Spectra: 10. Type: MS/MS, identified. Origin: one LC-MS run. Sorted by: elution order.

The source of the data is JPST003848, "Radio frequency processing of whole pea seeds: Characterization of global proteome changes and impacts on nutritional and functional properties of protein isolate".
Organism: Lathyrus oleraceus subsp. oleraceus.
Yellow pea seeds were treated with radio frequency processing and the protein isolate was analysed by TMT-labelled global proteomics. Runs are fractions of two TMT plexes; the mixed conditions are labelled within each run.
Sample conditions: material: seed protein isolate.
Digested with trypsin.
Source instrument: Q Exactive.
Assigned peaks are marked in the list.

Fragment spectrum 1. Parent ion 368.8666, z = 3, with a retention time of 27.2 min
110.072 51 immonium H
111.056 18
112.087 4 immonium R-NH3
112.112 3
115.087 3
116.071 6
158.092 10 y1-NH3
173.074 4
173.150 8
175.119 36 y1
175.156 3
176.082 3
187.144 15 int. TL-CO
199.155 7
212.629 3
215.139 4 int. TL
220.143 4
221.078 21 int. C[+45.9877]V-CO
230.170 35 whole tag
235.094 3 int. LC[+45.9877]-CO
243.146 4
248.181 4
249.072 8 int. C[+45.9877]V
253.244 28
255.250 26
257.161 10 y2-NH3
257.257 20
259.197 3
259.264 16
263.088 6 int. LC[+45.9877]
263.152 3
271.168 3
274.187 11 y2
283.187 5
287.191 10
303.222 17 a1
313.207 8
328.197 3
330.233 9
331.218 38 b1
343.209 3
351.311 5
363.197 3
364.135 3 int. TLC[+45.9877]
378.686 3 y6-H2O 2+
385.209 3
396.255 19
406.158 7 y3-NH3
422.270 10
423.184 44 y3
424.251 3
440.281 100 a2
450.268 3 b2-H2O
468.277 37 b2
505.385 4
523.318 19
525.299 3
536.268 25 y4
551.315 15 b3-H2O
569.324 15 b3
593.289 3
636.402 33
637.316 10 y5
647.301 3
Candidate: [+229.1629]-THTLC[+45.9877]VR
Est. probability: 90%

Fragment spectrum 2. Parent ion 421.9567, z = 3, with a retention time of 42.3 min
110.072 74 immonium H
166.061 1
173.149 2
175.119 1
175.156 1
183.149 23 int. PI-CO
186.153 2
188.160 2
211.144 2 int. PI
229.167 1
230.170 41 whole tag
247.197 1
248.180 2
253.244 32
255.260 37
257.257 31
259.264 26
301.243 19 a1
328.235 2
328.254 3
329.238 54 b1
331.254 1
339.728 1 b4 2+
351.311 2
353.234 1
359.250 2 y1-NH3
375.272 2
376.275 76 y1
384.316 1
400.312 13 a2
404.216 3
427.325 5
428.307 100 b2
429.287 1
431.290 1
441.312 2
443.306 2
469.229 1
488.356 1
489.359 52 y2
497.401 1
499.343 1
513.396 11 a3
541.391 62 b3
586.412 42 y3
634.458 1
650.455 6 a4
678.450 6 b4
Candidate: (+229.16)-VVLHPIK(+229.16)
Est. probability: 99%
Modified residues: a TMT 6/10/11-plex tag on the N-terminus and a TMT 6/10/11-plex tag on K7; Residues whose order the peaks leave open: none

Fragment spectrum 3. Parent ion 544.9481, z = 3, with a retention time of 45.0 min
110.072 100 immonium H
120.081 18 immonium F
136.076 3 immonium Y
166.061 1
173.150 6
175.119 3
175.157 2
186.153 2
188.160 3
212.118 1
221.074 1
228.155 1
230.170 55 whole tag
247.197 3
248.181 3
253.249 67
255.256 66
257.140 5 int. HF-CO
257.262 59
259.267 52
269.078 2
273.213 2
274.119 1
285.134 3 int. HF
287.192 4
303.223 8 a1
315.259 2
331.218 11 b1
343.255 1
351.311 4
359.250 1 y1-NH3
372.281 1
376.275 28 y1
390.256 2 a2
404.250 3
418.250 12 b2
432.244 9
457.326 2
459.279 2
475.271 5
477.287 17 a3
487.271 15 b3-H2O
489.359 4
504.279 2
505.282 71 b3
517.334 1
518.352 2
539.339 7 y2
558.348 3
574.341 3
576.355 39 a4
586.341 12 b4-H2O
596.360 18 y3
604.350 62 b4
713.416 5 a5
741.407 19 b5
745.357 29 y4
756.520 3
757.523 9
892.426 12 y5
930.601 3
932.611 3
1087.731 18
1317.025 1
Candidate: [+229.1629]-TSSVHFC[+45.9877]GYK[+229.1629]
Est. probability: 90%

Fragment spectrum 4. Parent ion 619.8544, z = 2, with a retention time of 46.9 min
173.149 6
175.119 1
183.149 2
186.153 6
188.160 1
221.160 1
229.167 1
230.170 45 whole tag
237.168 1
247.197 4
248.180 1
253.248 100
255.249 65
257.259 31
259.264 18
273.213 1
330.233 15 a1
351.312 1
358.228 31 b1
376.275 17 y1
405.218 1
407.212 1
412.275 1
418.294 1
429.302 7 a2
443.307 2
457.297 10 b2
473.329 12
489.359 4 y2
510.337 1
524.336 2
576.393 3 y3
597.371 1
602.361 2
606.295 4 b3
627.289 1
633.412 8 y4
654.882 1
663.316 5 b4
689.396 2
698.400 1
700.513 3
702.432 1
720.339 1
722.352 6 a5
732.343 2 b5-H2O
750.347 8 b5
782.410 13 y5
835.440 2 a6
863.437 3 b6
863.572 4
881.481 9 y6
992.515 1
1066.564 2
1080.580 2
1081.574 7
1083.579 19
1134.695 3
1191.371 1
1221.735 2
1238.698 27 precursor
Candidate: [+229.1629]-QVC[+45.9877]GSLK[+229.1629]
Est. probability: 90%

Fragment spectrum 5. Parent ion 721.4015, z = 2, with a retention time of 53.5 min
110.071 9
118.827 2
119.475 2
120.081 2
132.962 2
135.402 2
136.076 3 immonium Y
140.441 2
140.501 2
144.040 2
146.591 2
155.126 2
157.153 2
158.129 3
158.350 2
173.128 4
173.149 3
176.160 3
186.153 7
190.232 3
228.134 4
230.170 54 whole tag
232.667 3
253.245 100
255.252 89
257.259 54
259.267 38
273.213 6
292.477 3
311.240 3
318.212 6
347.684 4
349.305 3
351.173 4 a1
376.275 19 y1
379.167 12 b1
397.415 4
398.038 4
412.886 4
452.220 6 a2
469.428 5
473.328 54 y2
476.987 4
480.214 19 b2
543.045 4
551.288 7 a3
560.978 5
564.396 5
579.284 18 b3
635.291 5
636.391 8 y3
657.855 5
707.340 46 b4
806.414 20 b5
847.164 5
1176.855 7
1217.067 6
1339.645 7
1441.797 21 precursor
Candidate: [+229.1629]-C[+45.9877]TVQVYPK[+229.1629]
Est. probability: 90%

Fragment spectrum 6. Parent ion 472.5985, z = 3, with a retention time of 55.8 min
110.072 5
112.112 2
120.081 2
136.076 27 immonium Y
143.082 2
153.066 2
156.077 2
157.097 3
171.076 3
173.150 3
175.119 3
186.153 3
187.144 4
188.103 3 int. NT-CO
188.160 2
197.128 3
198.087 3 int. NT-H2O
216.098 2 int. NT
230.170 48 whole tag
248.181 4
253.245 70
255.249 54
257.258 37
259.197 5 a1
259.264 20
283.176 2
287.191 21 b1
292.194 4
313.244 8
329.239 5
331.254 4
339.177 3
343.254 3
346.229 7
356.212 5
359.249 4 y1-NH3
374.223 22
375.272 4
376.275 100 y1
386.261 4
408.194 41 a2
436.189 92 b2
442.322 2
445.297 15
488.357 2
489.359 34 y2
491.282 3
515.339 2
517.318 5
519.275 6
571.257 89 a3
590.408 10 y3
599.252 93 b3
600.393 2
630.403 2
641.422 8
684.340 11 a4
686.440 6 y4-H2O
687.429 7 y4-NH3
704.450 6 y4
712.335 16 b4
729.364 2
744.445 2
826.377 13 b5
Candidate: [+229.1629]-GC[+45.9877]YINTLK[+229.1629]
Est. probability: 90%

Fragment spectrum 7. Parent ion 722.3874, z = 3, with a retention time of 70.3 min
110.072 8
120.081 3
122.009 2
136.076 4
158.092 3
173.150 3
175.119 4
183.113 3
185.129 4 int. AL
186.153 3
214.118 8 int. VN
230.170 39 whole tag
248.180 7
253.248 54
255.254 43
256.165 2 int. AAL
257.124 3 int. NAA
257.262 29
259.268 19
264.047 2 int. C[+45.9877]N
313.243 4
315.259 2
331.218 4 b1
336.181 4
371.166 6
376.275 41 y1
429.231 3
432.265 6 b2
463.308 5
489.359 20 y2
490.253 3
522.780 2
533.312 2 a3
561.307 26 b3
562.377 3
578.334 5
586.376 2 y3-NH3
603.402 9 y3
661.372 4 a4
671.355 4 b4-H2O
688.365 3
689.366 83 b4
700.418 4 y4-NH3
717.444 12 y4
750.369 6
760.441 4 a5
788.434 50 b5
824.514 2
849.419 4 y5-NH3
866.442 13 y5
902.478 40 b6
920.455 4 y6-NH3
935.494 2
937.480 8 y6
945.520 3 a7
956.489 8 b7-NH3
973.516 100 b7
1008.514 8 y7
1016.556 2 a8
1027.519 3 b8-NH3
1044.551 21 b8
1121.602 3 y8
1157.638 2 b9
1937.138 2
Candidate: [+229.1629]-TTEQVNAALAAC[+45.9877]NNLK[+229.1629]
Est. probability: 90%

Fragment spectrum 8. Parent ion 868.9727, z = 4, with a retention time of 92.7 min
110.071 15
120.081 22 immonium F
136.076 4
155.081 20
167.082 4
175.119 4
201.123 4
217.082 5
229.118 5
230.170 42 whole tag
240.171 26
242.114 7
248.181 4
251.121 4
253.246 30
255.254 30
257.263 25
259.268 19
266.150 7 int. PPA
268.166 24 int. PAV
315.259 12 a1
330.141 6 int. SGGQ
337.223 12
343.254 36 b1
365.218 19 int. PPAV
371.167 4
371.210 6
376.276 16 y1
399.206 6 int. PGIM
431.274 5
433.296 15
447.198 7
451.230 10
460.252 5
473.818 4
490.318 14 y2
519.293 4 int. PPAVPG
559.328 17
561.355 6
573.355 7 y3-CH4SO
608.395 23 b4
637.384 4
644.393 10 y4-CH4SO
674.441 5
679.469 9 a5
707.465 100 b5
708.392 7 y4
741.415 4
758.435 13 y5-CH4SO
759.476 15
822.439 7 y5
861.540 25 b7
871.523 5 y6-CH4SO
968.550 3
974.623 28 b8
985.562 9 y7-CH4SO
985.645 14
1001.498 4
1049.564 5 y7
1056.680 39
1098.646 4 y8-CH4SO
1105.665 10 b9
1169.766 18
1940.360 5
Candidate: (+229.16)-IPPAVPGIMFLSGGQSEVEATLNLNAM(+15.99)NK(+229.16)
Est. probability: 90%
Modified residues: a TMT 6/10/11-plex tag on the N-terminus, oxidation on M27 and a TMT 6/10/11-plex tag on K29; Residues whose order the peaks leave open: P2-A4, P6-G7, F10-L22, N23-L24, A26-M27

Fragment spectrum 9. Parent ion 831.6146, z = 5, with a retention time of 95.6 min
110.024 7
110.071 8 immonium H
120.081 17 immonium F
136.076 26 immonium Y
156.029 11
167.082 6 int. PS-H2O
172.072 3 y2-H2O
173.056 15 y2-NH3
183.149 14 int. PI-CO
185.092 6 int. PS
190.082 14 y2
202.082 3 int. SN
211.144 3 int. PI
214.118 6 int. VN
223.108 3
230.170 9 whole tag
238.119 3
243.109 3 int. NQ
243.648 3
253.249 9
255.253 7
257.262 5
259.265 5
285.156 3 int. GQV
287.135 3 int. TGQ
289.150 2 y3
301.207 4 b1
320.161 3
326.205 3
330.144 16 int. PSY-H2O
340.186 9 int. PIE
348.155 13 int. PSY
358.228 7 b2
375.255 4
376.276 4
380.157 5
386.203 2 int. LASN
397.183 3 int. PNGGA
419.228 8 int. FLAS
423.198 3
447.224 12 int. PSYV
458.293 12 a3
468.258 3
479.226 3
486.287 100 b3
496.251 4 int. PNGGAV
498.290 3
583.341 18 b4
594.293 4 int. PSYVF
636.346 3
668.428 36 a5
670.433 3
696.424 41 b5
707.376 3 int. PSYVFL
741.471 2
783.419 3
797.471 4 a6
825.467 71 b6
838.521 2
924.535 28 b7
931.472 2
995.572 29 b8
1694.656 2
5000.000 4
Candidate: [+229.1629]-AGQPIEVAPSYVFLASNQC[+45.9877]SSYFTGQVLHPNGGAVVNG
Est. probability: 90%

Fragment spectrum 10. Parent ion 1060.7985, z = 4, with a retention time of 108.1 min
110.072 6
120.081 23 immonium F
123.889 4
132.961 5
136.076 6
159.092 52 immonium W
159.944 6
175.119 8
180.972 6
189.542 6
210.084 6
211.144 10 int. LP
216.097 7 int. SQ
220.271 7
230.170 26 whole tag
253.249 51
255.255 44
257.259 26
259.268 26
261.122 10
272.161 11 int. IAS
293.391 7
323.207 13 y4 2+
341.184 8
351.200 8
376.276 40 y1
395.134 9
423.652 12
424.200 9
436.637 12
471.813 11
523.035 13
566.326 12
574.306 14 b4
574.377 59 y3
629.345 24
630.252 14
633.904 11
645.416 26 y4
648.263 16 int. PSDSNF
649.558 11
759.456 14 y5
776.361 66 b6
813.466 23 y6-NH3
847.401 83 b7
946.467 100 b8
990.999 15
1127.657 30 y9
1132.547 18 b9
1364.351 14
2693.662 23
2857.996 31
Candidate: (+229.16)-SAADSDAVWNQFLPSDSNFIASVVSQFPSLANAPTK(+229.16)
Est. probability: 90%
Modified residues: a TMT 6/10/11-plex tag on the N-terminus and a TMT 6/10/11-plex tag on K36; Residues whose order the peaks leave open: S1-D4, S5-D6, N10-F27, P28-A31, P34-T35